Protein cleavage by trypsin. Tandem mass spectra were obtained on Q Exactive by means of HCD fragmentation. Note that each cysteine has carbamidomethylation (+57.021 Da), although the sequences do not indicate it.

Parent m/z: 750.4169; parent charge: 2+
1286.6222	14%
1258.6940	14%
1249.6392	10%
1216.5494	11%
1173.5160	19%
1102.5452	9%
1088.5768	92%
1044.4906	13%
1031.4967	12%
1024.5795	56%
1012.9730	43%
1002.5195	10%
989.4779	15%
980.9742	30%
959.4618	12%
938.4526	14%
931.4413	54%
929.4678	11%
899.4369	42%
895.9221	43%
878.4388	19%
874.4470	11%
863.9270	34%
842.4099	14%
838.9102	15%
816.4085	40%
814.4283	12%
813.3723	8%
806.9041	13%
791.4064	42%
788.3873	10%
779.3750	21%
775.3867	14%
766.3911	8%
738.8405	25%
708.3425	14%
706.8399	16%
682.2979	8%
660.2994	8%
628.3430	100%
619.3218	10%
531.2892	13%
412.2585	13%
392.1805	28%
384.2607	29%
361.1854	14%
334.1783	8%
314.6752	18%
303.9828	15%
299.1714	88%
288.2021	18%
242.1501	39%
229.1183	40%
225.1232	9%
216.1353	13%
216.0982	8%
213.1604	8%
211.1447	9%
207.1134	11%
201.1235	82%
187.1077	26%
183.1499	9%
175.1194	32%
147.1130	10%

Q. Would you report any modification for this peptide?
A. Yes, modified as follows: oxidation on M11.

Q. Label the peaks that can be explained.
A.
- y1, 175.1194
- y2, 288.2021
- y6, 708.3425
- y7, 779.3750
- y8, 878.4388
- y10, 1088.5768
- y12, 1258.6940
- b2, 242.1501
- b3, 299.1714
- b4, 412.2585
- y10-64, 1024.5795
- b2-17, 225.1232
- a4, 384.2607

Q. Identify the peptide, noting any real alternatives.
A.
1. LQGLPIVAGTM[Oxidation]DIR, probability 99%